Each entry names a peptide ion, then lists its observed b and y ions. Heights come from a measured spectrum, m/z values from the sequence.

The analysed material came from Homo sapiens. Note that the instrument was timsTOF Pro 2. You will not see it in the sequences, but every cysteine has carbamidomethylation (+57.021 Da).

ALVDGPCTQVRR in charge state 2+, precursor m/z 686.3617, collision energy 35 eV
BEGIN PEAKS
m/z 331.220: 9150 = y2+
m/z 430.288: 10000 = y3+
m/z 456.245: 3899 = b5+
m/z 819.425: 3560 = y6+
m/z 973.500: 1694 = y8+
m/z 1088.527: 3560 = y9+
m/z 1187.595: 4407 = y10+
m/z 1197.604: 5254 = b11+
END PEAKS

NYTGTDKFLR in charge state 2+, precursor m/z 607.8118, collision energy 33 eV
BEGIN PEAKS
m/z 379.161: 7778 = b3+
m/z 435.271: 6221 = y3+
m/z 563.366: 6221 = y4+
m/z 678.393: 2444 = y5+
m/z 779.441: 2444 = y6+
m/z 836.462: 10000 = y7+
m/z 937.510: 2444 = y8+
END PEAKS

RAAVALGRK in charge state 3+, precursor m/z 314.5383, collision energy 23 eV
BEGIN PEAKS
m/z 228.146: 10000 = b2+
m/z 299.183: 5795 = b3+
m/z 303.214: 8404 = y2+
m/z 393.253: 5651 = y8++
m/z 398.251: 5506 = b4+
m/z 469.288: 6668 = b5+
END PEAKS

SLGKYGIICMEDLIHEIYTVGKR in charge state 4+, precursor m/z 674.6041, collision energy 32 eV
BEGIN PEAKS
m/z 360.235: 3235 = y3+
m/z 416.750: 5146 = b8++
m/z 418.753: 5737 = y7++
m/z 459.304: 6177 = y4+
m/z 483.274: 3677 = y8++
m/z 496.765: 3235 = b9++
m/z 551.804: 5586 = y9++
m/z 560.352: 8237 = y5+
m/z 606.325: 3823 = b6+
m/z 608.346: 9707 = y10++
m/z 664.888: 5146 = y11++
m/z 719.409: 7207 = b7+
m/z 722.401: 7061 = y12++
m/z 723.415: 10000 = y6+
m/z 740.862: 7354 = b13++
m/z 786.923: 3088 = y13++
m/z 832.493: 6616 = b8+
m/z 836.499: 3530 = y7+
m/z 852.443: 9414 = y14++
m/z 932.458: 8677 = y15++
m/z 965.541: 4707 = y8+
m/z 989.000: 3970 = y16++
m/z 1045.542: 5586 = y17++
m/z 1074.053: 1471 = y18++
m/z 1102.600: 3823 = y9+
m/z 1155.585: 5293 = y19++
m/z 1215.684: 1617 = y10+
END PEAKS